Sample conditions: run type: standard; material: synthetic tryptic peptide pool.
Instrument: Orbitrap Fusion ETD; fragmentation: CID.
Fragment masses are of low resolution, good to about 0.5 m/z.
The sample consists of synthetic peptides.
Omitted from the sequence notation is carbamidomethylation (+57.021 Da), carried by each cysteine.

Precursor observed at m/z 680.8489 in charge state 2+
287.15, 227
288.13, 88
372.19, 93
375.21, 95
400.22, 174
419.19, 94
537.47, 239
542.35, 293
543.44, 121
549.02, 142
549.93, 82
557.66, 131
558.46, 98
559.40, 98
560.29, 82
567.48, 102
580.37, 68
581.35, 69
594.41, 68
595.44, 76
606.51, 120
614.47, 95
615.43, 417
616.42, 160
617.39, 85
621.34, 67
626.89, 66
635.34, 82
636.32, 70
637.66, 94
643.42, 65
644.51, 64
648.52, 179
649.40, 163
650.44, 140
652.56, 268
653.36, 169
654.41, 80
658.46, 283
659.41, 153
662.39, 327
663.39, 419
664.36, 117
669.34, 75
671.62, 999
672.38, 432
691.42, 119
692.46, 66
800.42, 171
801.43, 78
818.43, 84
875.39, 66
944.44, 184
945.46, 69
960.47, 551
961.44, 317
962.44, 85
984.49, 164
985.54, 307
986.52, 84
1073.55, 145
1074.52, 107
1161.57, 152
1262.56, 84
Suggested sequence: AQATNKCGLGLDL
Certainty: 99%
Calculated monoisotopic mass: 1359.6816 Da
Matched intensity: 24%
Identified fragments: 372.19 b4 | 581.35 y11^2+ | 614.47 b6 | 615.43 b12^2+ | 671.62 precursor-H2O^2+ | 875.39 y8 | 944.44 b9 | 945.46 b9 M+1 | 984.49 b10-NH3 | 1073.55 y10-NH3 | 1074.52 y10-NH3 M+1 | 1161.57 y11